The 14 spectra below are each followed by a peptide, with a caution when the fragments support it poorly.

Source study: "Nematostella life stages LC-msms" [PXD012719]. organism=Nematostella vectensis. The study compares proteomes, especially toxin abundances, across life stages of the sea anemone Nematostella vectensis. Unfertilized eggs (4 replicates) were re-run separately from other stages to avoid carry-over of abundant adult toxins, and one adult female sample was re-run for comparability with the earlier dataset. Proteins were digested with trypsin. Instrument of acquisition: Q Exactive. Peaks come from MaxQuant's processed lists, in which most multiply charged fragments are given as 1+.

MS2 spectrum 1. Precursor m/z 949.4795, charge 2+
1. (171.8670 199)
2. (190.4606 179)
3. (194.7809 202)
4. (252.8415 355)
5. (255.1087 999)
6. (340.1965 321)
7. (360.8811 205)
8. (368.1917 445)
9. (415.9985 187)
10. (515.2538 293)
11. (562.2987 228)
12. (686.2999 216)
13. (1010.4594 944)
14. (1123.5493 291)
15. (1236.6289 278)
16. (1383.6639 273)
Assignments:
  1010.4594 y8
  1123.5493 y9 +L
  1236.6289 y10 +I
  255.1087 b3 +[Carbamyl]-GPG
  368.1917 b4 +L
  340.1965 a4
  562.2987 internal-PGLFF
Interpretation: [Carbamyl]-GPGLFFILPC[Carbamidomethyl]IDSYQK - tentative

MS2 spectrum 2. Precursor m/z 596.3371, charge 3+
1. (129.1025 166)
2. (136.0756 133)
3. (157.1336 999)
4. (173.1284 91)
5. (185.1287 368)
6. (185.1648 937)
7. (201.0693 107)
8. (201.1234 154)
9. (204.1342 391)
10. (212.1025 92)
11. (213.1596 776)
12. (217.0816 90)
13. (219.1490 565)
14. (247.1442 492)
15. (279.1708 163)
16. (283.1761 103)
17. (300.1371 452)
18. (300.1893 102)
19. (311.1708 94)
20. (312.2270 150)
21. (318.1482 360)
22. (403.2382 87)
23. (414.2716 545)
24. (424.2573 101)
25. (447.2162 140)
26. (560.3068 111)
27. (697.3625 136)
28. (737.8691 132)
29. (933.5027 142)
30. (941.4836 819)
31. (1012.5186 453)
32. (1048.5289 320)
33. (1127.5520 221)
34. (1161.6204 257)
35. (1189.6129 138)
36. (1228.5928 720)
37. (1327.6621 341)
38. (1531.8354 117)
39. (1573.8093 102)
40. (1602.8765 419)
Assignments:
  204.1342 y2 +GK
  414.2716 y4 +PL
  933.5027 y8
  1048.5289 y9 +D
  1161.6204 y10 +I
  1531.8354 y14
  1602.8765 y15 +A
  185.1287 b2 +AI
  129.1025 y1-H2O
  300.1893 y3-NH3
  157.1336 a2
Interpretation: AIAGTVLIDFEKDPLGK - fairly confident
Theoretical neutral mass: 1785.9877 Da | Bonds covered: 7 of 16 | Protein's organism: Nematostella vectensis

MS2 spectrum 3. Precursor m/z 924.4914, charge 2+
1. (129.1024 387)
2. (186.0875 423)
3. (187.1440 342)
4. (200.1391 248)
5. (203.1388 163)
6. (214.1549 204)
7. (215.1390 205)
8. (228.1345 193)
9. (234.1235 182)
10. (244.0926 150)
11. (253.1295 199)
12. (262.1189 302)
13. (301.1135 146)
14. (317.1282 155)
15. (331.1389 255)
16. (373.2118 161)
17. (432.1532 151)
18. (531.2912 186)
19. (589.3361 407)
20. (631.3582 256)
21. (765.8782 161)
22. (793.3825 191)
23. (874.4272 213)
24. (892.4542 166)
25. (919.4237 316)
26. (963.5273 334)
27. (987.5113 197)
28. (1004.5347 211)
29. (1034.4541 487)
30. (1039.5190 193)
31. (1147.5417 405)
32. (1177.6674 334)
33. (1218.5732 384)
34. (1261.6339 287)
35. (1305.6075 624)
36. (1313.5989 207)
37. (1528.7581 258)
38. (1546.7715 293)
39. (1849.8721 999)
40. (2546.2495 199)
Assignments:
  203.1388 y2 +AL
  1004.5347 b9
  1546.7715 b14
  874.4272 b8-NH3
  987.5113 b9-NH3
  1528.7581 b14-H2O
  214.1549 a2
Interpretation: QISKDYGVLLEDQGVAL - tentative

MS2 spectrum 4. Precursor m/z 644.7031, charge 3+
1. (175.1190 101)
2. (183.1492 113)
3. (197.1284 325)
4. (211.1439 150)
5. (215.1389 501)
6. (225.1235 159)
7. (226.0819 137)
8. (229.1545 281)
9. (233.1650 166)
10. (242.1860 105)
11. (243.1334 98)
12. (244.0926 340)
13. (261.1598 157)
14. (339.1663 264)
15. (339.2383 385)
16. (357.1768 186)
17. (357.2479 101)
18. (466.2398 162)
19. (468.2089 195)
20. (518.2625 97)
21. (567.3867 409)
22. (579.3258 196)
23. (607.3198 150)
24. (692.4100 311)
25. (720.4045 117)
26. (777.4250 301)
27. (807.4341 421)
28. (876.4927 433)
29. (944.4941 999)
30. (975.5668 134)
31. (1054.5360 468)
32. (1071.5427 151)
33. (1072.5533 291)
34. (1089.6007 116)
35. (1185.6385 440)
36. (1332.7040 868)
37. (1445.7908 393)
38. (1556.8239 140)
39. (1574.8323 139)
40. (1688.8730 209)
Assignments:
  229.1545 y2 +PL
  357.2479 y3 +K
  567.3867 y5 +PL
  607.3198 b5
  720.4045 b6 +I
  777.4250 b7 +G
  876.4927 b8 +V
  975.5668 b9 +V
  1089.6007 b10 +N
  211.1439 y2-H2O
  339.2383 y3-H2O
  579.3258 a5
  692.4100 a6
  357.1768 internal-DQI
Interpretation: LLHDQIGVVNFEPLKPL - confident
Theoretical neutral mass: 1931.0880 Da | Bonds covered: 9 of 16 | Protein's organism: Nematostella vectensis

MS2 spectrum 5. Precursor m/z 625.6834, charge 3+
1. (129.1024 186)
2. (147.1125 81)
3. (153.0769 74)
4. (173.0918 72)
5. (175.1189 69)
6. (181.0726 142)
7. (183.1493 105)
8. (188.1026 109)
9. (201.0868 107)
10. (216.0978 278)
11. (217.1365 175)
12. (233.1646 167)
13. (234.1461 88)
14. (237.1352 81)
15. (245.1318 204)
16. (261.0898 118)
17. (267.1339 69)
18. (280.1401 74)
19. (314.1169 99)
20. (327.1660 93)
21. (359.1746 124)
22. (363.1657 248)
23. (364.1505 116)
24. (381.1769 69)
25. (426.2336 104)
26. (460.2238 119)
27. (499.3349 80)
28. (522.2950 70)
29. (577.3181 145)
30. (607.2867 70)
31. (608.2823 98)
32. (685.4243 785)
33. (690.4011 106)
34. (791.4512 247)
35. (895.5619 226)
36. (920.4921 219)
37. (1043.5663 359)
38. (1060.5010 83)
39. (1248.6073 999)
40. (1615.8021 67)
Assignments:
  147.1125 y1 +K
  685.4243 y7
  895.5619 y9 +PL
  181.0726 b1 +[Carbamyl]-H
  280.1401 b2 +V
  129.1024 y1-H2O
  1060.5010 b9-NH3
  153.0769 a1
  327.1660 internal-PSAA
  426.2336 internal-PSAAV
Interpretation: [Carbamyl]-HVETVEKNPLPSAAVLK - doubtful

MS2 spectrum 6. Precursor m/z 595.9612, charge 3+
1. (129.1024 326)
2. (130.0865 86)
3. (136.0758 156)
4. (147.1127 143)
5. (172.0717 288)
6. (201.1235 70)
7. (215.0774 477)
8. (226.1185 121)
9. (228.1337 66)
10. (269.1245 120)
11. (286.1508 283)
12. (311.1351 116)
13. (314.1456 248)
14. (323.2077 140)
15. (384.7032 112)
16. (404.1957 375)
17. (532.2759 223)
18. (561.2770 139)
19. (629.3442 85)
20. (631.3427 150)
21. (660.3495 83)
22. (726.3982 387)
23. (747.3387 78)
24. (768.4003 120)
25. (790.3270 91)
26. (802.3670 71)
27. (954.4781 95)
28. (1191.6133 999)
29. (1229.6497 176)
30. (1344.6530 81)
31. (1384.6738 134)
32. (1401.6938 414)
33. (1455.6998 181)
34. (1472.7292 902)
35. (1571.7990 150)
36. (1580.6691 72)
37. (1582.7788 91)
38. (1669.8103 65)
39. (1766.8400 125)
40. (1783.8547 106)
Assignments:
  147.1127 y1 +K
  404.1957 y3 +PC[Carbamidomethyl]
  629.3442 y5 +PK
  726.3982 y6 +P
  954.4781 y8 +NN
  1229.6497 y10 +FK
  1401.6938 y12 +GD
  1472.7292 y13 +A
  1571.7990 y14 +V
  215.0774 b2 +[Carbamyl]-GN
  314.1456 b3 +V
  129.1024 y1-H2O
  130.0865 y1-NH3
  1384.6738 y12-NH3
  1455.6998 y13-NH3
  286.1508 a3
  228.1337 internal-VAG
  323.2077 internal-PPK
Interpretation: [Carbamyl]-GNVAGDFKNNPPKPC[Carbamidomethyl]K - leaning

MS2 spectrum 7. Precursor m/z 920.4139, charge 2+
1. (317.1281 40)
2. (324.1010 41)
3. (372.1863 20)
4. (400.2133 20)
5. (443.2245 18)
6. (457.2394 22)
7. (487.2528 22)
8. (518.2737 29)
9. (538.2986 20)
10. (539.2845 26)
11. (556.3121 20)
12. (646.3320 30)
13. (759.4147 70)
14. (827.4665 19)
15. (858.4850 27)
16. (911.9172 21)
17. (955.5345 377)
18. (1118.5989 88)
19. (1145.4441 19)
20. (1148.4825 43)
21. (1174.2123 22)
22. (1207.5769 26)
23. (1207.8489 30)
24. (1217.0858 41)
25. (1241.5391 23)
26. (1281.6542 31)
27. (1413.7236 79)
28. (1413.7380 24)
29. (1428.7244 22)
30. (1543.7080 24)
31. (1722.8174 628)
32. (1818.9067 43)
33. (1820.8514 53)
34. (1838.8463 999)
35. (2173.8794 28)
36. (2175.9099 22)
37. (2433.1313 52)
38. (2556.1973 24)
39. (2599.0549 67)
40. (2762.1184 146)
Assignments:
  1148.4825 y10
Interpretation: EYADLVDEVDDAGWNK isolated at M+1 - tentative

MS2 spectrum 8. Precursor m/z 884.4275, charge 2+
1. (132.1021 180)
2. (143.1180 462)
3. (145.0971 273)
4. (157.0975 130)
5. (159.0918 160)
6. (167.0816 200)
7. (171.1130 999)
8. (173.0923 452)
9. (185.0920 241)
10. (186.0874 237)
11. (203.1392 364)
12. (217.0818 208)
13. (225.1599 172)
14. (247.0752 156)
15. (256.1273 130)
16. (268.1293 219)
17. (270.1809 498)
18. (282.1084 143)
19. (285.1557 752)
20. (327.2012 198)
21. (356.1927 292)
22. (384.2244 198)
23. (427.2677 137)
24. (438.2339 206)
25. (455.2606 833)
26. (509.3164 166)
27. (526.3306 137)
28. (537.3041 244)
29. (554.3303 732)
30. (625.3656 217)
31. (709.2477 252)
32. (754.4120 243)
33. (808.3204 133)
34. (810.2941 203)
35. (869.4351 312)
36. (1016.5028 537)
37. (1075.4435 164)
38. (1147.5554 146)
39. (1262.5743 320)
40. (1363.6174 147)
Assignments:
  132.1021 y1 +L
  203.1392 y2 +A
  171.1130 b2 +AV
  270.1809 b3 +V
  327.2012 b4 +G
  455.2606 b5 +Q
  554.3303 b6 +V
  625.3656 b7 +A
  754.4120 b8 +E
  869.4351 b9 +D
  1016.5028 b10 +F
  1147.5554 b11 +M
  1262.5743 b12 +D
  1363.6174 b13 +T
  438.2339 b5-NH3
  537.3041 b6-NH3
  143.1180 a2
  427.2677 a5
  526.3306 a6
  145.0971 internal-TA-CO
  157.0975 internal-VG
  173.0923 internal-TA
  186.0874 internal-GQ
  217.0818 internal-DT
  247.0752 internal-MD
  285.1557 internal-VGQ
  356.1927 internal-GQVA
  384.2244 internal-VVGQ
Interpretation: AVVGQVAEDFMDTTTAL - confident
Theoretical neutral mass: 1766.8397 Da | Bonds covered: 14 of 16 | Protein's organism: Nematostella vectensis

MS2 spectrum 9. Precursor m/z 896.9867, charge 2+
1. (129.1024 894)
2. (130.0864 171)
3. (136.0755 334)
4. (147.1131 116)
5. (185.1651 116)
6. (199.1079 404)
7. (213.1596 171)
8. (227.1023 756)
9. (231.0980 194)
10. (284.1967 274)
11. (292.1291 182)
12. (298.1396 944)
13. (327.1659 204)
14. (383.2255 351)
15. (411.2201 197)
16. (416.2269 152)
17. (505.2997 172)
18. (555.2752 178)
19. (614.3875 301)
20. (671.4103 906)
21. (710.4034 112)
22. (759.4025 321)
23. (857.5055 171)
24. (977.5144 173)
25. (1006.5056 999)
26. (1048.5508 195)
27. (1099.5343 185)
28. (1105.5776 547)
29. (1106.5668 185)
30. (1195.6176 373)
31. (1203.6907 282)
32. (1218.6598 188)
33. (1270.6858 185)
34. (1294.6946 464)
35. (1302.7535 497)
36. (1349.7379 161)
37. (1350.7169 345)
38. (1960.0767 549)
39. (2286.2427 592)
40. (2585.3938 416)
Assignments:
  147.1131 y1 +K
  505.2997 y5
  1006.5056 y10
  1105.5776 y11 +V
  1218.6598 y12 +L
  284.1967 b3 +LGL
  129.1024 y1-H2O
  130.0864 y1-NH3
  136.0755 imm(Y)
Interpretation: LGLYQLVGEISDVGTTK - fairly confident
Theoretical neutral mass: 1791.9618 Da | Bonds covered: 6 of 16

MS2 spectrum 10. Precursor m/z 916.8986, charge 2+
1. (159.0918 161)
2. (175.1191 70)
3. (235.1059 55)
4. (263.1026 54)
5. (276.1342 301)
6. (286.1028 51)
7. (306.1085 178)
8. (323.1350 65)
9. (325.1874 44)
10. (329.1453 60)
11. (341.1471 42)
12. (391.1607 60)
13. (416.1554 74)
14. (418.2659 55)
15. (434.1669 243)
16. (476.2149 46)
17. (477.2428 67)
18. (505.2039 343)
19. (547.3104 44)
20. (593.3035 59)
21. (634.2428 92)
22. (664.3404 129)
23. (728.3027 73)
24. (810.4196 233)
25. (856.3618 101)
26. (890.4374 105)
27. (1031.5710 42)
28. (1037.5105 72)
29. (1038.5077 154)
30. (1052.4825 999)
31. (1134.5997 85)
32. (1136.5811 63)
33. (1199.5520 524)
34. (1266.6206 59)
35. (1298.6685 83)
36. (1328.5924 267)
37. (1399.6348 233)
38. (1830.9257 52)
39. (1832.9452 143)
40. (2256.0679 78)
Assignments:
  175.1191 y1 +R
  728.3027 y5
  856.3618 y6 +Q
  1052.4825 y8 +PV
  1199.5520 y9 +F
  1328.5924 y10 +E
  1399.6348 y11 +A
  306.1085 b2 +[Carbamyl]-DF
  434.1669 b3 +Q
  505.2039 b4 +A
  634.2428 b5 +E
  416.1554 b3-H2O
  276.1342 internal-FQ
  325.1874 internal-PVQ
  329.1453 internal-QAE
  476.2149 internal-FQAE
Interpretation: [Carbamyl]-DFQAEFPVQC[Carbamidomethyl]TYER - leaning

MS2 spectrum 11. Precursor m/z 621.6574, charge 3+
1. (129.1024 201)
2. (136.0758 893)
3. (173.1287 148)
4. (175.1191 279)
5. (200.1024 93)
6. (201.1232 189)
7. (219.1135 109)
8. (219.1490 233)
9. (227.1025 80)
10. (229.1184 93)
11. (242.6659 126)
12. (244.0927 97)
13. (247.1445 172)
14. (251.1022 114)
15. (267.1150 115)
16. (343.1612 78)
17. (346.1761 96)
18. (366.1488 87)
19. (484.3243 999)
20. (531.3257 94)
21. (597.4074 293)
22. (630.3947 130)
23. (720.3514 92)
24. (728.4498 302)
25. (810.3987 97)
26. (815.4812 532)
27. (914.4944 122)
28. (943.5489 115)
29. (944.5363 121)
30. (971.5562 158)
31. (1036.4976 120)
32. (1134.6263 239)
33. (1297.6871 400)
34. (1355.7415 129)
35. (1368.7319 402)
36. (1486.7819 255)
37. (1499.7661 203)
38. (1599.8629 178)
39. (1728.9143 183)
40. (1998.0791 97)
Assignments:
  175.1191 y1 +R
  484.3243 y4 +PVI
  242.6659 y4²⁺
  597.4074 y5 +I
  728.4498 y6 +M
  815.4812 y7 +S
  943.5489 y8 +Q
  247.1445 b2 +VF
  219.1490 a2
  343.1612 internal-NEV
Interpretation: VFMNEVAQQSMIPVIR isolated at M+1 - doubtful or VFMNEVAQQ[Deamidated]SMIPVIR - doubtful or VFMNEVAQ[Deamidated]QSMIPVIR - doubtful or VFMN[Deamidated]EVAQQSMIPVIR - doubtful
The extra dalton could be deamidation or an isotope peak.

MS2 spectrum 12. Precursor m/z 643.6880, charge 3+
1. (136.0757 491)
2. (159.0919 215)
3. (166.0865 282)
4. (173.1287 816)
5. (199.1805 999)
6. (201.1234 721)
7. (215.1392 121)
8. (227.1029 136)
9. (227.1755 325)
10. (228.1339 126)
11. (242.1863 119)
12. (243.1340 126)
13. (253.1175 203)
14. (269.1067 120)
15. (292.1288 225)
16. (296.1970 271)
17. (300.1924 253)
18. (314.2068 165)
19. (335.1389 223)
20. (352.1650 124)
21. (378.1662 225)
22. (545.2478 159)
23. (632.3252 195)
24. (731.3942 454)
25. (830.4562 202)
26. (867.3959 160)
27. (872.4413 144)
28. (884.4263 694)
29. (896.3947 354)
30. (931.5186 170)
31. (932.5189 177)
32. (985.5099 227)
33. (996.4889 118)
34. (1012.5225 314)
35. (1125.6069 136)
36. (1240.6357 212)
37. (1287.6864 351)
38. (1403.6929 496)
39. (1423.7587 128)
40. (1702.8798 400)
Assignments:
  166.0865 y1 +F
  545.2478 y4 +HQN
  884.4263 y7 +PEL
  1012.5225 y8 +K
  1125.6069 y9 +I
  1240.6357 y10 +D
  1403.6929 y11 +Y
  1702.8798 y14 +SLV
  227.1755 b2 +LL
  314.2068 b3 +S
  867.3959 y7-NH3
  296.1970 b3-H2O
  199.1805 a2
  173.1287 internal-LS-CO
  201.1234 internal-LS
  215.1392 internal-EL-CO
  227.1029 internal-PE
  242.1863 internal-IK
  243.1340 internal-EL
  300.1924 internal-SLV
  378.1662 internal-VYD
  136.0757 imm(Y)
Interpretation: LLSLVYDIKPELHQNF - confident
Theoretical neutral mass: 1928.0407 Da | Bonds covered: 9 of 15 | Protein's organism: Nematostella vectensis

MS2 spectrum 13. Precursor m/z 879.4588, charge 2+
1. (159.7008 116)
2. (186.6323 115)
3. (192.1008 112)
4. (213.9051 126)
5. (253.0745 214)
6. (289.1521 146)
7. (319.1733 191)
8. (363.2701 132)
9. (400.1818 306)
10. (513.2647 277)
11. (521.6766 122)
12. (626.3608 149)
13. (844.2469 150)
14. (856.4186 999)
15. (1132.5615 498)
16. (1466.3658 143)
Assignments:
  319.1733 y3 +GSR
  856.4186 y8
  1132.5615 y10 +YI
  400.1818 b3 +[Carbamyl]-LDQ
  513.2647 b4 +L
  626.3608 b5 +I
Interpretation: [Carbamyl]-LDQLIYIPLPDDGSR - doubtful

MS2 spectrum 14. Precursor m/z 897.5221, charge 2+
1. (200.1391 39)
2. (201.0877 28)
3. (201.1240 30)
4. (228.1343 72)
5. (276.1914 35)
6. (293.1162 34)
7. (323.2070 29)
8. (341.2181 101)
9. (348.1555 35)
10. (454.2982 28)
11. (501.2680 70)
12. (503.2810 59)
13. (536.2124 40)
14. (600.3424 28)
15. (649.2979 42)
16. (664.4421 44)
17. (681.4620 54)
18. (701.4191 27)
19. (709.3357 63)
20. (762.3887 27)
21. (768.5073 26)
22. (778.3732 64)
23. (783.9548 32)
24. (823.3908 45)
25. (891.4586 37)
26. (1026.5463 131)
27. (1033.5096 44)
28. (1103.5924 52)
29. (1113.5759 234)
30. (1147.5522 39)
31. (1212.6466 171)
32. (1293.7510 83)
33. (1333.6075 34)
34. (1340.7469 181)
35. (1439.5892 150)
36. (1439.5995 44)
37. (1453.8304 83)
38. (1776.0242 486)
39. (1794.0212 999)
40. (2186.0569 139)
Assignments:
  501.2680 y5
  600.3424 y6 +V
  1026.5463 y10
  1113.5759 y11 +S
  1212.6466 y12 +V
  1340.7469 y13 +K
  1453.8304 y14 +I
  783.9548 y15²⁺ +I
  228.1343 b2 +QV
  341.2181 b3 +I
  454.2982 b4 +I
  681.4620 b6 +KV
  768.5073 b7 +S
  323.2070 b3-H2O
  664.4421 b6-NH3
  200.1391 a2
Interpretation: QVIIKVSPDLTVTVN[Ammonia-loss]GK - leaning